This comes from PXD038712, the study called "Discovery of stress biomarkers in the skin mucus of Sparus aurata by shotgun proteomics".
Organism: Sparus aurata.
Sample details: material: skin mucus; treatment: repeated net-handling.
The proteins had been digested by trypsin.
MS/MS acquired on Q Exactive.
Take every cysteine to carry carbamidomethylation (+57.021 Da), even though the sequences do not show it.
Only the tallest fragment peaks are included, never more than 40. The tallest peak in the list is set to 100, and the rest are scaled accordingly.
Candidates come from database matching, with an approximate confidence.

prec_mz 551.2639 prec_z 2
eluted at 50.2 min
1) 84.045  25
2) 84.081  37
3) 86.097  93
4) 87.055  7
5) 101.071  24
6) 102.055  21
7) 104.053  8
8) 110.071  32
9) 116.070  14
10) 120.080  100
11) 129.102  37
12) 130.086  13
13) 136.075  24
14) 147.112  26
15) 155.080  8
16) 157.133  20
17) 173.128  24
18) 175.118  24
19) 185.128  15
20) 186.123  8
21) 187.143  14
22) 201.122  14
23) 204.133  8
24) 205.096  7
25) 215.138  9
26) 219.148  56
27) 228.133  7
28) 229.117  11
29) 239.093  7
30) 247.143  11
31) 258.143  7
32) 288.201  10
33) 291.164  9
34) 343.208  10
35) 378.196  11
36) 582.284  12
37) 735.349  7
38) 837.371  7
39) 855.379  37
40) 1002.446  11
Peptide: VFGSEGFSSGK (99%)
Elemental formula: C49H72N12O17 | Calculated monoisotopic mass: 1100.5138 Da | Precursor mass error: -0.5 ppm | Cleavages seen: 7 of 10 | Measured neutral mass: 1100.513 Da
Fragment annotation: E-18 immonium at 84.045; K-17 immonium at 84.081; E immonium at 102.055; F immonium at 120.080; y1-18 at 129.102; y1-17 at 130.086; y1 at 147.112; y2-18 at 186.123; y2 at 204.133; a2 at 219.148; b2 at 247.143; y3 at 291.164; y4 at 378.196; y6 at 582.284; y9-18 at 837.371; y9 at 855.379; y10 at 1002.446